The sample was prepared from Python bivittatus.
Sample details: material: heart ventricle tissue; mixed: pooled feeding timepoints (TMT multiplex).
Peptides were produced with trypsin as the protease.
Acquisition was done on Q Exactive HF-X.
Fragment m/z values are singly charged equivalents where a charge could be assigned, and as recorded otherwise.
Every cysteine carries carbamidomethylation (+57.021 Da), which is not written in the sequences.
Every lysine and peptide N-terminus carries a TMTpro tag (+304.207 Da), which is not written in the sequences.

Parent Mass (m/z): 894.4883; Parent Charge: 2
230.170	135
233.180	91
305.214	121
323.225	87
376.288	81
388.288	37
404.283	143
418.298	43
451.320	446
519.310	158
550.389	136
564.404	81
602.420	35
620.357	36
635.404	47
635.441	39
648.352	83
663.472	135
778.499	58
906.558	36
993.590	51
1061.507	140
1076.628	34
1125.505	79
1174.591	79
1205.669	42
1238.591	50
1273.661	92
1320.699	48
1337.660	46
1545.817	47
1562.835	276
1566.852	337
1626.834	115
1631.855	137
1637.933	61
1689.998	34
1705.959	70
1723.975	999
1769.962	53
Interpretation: VDEM(+15.99)SQDIVK
Estimated probability: 0.99
Mods: oxidation on M4
Monoisotopic mass: 1786.9632 Da
Share of listed intensity explained: 43%
Cleavages seen: 9 of 9
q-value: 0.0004
Neutral mass: 1786.962 Da
Ion assignments:
230.170	135 ?
233.180	91 ?
305.214	121 whole tag
323.225	87 ?
376.288	81 a1
388.288	37 ?
404.283	143 b1
418.298	43 ?
451.320	446 y1
519.310	158 b2
550.389	136 y2
564.404	81 ?
602.420	35 ?
620.357	36 a3
635.404	47 ?
635.441	39 ?
648.352	83 b3
663.472	135 y3
778.499	58 y4
906.558	36 y5
993.590	51 y6
1061.507	140 b7-CH4SO
1076.628	34 y7-CH4SO
1125.505	79 b7
1174.591	79 b8-CH4SO
1205.669	42 y8-CH4SO
1238.591	50 b8
1273.661	92 b9-CH4SO
1320.699	48 y9-CH4SO
1337.660	46 b9
1545.817	47 ?
1562.835	276 ?
1566.852	337 ?
1626.834	115 ?
1631.855	137 ?
1637.933	61 ?
1689.998	34 ?
1705.959	70 ?
1723.975	999 ?
1769.962	53 ?